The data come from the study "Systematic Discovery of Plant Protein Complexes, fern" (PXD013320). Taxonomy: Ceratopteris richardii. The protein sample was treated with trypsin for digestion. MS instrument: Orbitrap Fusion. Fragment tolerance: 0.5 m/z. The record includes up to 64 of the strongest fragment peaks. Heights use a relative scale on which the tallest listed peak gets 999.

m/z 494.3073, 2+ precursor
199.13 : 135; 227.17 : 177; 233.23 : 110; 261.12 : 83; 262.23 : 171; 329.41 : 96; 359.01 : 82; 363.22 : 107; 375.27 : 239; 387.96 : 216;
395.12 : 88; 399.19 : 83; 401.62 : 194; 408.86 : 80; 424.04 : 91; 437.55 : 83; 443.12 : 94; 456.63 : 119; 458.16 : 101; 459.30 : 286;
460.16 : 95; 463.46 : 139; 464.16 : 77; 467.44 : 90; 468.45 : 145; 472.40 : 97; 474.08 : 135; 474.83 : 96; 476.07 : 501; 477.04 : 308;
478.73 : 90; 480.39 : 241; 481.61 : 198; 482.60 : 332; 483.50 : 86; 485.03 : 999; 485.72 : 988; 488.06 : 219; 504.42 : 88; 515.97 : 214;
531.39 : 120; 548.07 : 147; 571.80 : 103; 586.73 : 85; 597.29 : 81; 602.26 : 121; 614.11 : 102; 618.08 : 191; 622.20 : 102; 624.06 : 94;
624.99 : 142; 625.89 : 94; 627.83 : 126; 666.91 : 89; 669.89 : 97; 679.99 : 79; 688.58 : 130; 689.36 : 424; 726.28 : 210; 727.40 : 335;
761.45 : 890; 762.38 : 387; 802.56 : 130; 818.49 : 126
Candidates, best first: {"LITAIITDK": 0.95}
Mass error: -1.2 ppm
Explained intensity: 30%
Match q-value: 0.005
Protein match: Methylthioribose-1-phosphate isomerase (KP509_07G012500, A0A8T2U7I7)
Residues: 345-353
Neutral mass: 986.600 Da
Annotation:
262.23 → y2
363.22 → y3
476.07 → y4
761.45 → y7
227.17 → b2
399.19 → b4
726.28 → b7
199.13 → a2
485.03 → prec-H2O²⁺
762.38 → y7+i